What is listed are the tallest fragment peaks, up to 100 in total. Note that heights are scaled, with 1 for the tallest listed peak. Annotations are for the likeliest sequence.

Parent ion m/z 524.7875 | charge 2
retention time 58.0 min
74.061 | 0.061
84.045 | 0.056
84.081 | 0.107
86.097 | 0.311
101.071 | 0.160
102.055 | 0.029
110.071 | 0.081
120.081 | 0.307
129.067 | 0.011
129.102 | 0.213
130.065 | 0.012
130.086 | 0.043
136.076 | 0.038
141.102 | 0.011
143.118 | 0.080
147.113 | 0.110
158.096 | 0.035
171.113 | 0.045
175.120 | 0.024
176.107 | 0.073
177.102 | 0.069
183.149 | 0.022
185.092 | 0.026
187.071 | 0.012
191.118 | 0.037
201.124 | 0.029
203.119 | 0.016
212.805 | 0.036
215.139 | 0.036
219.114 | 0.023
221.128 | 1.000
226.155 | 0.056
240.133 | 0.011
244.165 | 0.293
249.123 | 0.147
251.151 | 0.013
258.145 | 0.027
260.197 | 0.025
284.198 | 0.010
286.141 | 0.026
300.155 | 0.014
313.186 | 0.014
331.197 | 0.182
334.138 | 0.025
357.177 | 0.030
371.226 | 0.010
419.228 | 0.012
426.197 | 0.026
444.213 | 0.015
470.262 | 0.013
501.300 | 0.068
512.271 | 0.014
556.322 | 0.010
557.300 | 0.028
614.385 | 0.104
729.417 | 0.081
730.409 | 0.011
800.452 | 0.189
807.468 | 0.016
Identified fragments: 147.11 (y1 +K), 244.17 (y2 +P), 331.20 (y3 +S), 501.30 (y5 +GL), 251.15 (y5^2), 614.39 (y6 +L), 729.42 (y7 +D), 800.45 (y8 +A), 249.12 (b2 +TF), 129.10 (y1-H2O), 130.09 (y1-NH3), 226.16 (y2-H2O), 313.19 (y3-H2O), 74.06 (a1), 221.13 (a2), 143.12 (int(LG-CO)), 171.11 (int(LG)), 185.09 (int(SP)), 187.07 (int(AD)), 191.12 (int(FA-CO)), 201.12 (int(LS)), 219.11 (int(FA)), 240.13 (int(GLS-H2O)), 258.15 (int(GLS)), 284.20 (int(LGL)), 286.14 (int(DLG)), 300.16 (int(ADL)), 334.14 (int(FAD)), 357.18 (int(ADLG)), 371.23 (int(LGLS)), 84.08 (immonium K-NH3), 86.10 (immonium L/I), 120.08 (immonium F)
Peptide: TFADLGLSPK, 99%
Elemental formula: C48H77N11O15; Matched intensity: 81%; Bond coverage: 7 of 9; Precursor neutral mass: 1047.560 Da

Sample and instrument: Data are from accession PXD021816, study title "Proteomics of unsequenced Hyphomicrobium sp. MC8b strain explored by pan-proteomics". The biological material was derived from Hyphomicrobium sp. MC8b. The sample: strain: MC8b; material: cells; medium: mineral minimal medium; time: exponential phase; genome: PRJEB40967. For digestion, trypsin was used. Instrument = Q Exactive HF.